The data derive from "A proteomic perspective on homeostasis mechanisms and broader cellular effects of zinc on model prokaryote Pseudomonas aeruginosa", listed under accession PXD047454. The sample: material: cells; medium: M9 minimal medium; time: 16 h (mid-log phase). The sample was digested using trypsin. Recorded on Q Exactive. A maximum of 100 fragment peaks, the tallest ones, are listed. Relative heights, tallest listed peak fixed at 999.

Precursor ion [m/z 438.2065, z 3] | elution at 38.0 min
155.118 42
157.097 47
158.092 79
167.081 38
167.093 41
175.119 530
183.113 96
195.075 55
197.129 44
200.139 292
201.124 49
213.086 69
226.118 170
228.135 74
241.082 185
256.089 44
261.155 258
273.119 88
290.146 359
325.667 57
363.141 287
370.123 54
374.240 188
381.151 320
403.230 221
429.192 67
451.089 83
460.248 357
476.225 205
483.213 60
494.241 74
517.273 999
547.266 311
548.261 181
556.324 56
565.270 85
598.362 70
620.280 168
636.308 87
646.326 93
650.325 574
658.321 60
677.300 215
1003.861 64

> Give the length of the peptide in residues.
A total of 12 residues.

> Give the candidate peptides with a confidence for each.
ENHIAAC[Carbamidomethyl]GGIDR
Confidence: very strong

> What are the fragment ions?
y1-NH3 at 158.09 | y1 at 175.12 | int. GGI at 228.14 | y2-NH3 at 273.12 | y2 at 290.15 | b3-H2O at 363.14 | b3 at 381.15 | y3 at 403.23 | y4 at 460.25 | b4-H2O at 476.23 | b4 at 494.24 | y5 at 517.27 | b5-H2O at 547.27 | b5 at 565.27 | b6 at 636.31 | y6 at 677.30